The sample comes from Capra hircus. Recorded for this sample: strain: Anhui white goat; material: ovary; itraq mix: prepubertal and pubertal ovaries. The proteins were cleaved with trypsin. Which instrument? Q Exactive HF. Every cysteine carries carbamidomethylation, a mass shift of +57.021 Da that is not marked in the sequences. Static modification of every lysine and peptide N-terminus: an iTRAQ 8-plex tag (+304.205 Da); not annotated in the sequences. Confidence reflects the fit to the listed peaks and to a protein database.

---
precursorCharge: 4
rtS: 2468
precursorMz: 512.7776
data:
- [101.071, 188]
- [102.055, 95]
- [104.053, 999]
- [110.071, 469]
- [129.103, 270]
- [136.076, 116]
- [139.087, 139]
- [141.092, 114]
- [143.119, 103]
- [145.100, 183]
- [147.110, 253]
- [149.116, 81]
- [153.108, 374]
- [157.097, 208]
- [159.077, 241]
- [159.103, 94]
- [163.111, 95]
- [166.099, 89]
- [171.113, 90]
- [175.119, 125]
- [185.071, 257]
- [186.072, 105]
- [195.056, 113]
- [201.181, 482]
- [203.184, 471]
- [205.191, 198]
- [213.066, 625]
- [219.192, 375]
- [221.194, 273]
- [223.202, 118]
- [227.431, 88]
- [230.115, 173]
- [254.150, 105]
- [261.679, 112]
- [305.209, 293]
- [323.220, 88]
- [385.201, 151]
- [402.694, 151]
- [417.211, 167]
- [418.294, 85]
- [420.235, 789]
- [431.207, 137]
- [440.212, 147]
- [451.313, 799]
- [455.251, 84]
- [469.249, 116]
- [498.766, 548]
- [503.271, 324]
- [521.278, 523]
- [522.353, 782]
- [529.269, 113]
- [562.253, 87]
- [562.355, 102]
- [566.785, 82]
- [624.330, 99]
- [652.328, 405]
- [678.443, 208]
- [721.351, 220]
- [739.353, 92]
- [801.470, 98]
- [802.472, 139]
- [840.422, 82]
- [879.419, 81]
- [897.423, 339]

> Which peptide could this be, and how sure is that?
DTMSTGLTGAMGVAK
Probability: 99%

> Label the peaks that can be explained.
104.053 -> imm M; 261.679 -> y2²⁺; 305.209 -> cleaved tag; 420.235 -> b1; 451.313 -> y1; 503.271 -> b2-H2O; 521.278 -> b2; 522.353 -> y2; 624.330 -> a3; 652.328 -> b3; 678.443 -> y4; 721.351 -> b4-H2O; 739.353 -> b4; 879.419 -> b6-H2O; 897.423 -> b6

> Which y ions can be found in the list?
y1, y2 and y4.